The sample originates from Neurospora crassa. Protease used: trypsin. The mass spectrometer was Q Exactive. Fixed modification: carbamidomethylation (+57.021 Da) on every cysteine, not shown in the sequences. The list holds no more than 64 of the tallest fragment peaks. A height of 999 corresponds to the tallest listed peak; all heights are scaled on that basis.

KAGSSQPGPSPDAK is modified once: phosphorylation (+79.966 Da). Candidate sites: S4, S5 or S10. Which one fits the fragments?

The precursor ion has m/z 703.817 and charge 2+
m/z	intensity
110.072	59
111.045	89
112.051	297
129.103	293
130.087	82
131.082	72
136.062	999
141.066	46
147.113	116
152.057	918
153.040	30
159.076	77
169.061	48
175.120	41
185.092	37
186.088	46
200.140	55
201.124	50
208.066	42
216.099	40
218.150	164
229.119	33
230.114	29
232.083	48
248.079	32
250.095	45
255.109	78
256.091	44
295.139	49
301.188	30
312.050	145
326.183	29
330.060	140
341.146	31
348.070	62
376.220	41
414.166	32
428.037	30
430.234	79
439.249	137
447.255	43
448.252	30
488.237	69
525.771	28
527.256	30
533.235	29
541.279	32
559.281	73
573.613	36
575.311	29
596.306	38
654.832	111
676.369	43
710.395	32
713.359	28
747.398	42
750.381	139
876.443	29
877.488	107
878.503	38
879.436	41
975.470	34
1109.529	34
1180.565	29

S10 carries the modification: KAGSSQPGPS[Phospho]PDAK. ion(s): b6+ at 559.281 and b8+ at 713.359 | fits: S10 | does not fit: S5. The observation of b6+ at 559.281 and b8+ at 713.359 is consistent with S10 and inconsistent with S4.

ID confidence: confident
Ion assignments:
m/z 129.103: y1-H2O+
m/z 130.087: y1-NH3+
m/z 147.113: y1+
m/z 200.140: b2+
m/z 201.124: y2-NH3+
m/z 218.150: y2+
m/z 326.183: b4-H2O+
m/z 430.234: y4+
m/z 541.279: b6-H2O+
m/z 559.281: b6+
m/z 596.306: y6-H3PO4+
m/z 654.832: parent-H3PO4++
m/z 713.359: b8+
m/z 750.381: y8-H3PO4+
m/z 879.436: b10-H3PO4+
m/z 1109.529: y12-H3PO4+
m/z 1180.565: y13-H3PO4+